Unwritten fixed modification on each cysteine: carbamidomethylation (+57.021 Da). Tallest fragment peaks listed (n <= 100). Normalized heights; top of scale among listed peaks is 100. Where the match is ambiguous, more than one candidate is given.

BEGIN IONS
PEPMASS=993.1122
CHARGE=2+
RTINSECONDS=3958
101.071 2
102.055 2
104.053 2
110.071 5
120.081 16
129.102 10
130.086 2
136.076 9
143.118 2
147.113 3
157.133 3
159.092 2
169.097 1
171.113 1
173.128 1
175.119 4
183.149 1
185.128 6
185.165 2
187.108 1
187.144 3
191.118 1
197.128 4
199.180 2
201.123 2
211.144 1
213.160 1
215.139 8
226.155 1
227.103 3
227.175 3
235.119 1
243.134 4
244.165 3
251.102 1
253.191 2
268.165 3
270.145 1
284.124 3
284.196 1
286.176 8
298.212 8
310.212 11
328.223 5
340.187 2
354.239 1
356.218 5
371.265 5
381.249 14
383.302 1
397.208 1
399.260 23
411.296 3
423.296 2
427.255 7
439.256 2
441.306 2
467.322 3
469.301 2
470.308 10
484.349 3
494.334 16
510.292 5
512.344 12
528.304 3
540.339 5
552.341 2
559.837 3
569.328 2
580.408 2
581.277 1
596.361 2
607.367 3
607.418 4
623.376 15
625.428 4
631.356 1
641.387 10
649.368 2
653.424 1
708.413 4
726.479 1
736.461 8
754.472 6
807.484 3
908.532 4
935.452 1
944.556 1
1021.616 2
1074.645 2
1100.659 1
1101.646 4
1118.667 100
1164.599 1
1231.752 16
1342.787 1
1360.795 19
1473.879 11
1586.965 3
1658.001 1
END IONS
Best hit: ITIALLEIPLTVTHPVVR
Probability: 99%
PTMs: none
Chemical formula: C93H161N23O24
Mass error: +0.7 ppm
Share of listed intensity explained: 74%
Protein match: Alpha-2-macroglobulin (A2M, P01023)
Neutral mass: 1984.210 Da
Cleavage: one end was not made by the enzyme
Stretches of unproven order: I1-T2, P15-V17
Marked peaks: 175.119 y(1) +R | 470.308 y(4) +PVV | 607.367 y(5) +H | 708.413 y(6) +T | 807.484 y(7) +V | 908.532 y(8) +T | 1021.616 y(9) +L | 1118.667 y(10) +P | 559.837 y(10)++ | 1231.752 y(11) +I | 1360.795 y(12) +E | 1473.879 y(13) +L | 1586.965 y(14) +L | 1658.001 y(15) +A | 215.139 b(2) +IT | 328.223 b(3) +I | 399.260 b(4) +A | 512.344 b(5) +L | 625.428 b(6) +L | 754.472 b(7) +E | 1100.659 y(10)-H2O | 1101.646 y(10)-NH3 | 1342.787 y(12)-H2O | 197.128 b(2)-H2O | 310.212 b(3)-H2O | 381.249 b(4)-H2O | 494.334 b(5)-H2O | 607.418 b(6)-H2O | 736.461 b(7)-H2O | 187.144 a(2) | 371.265 a(4) | 484.349 a(5) | 726.479 a(7) | 157.133 int IA-CO | 173.128 int TV-CO | 183.149 int IP-CO | 185.128 int IA | 199.180 int LL-CO | 201.123 int TV | 211.144 int IP | 227.175 int LL | 235.119 int HP | 243.134 int LE | 268.165 int TIA-H2O | 286.176 int TIA | 298.212 int IAL | 340.187 int EIP | 356.218 int LLE | 411.296 int IALL | 427.255 int ALLE | 469.301 int LLEI | 649.368 int PLTVTH | 102.055 imm E | 110.071 imm H

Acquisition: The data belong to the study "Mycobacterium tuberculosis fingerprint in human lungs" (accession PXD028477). Organisms in this study: Homo sapiens and Mycobacterium tuberculosis H37Rv. Conditions of this sample: material: exhaled breath condensate; extract: total protein, trypsin digest. Digestion enzyme: trypsin. Spectra from Q Exactive HF-X.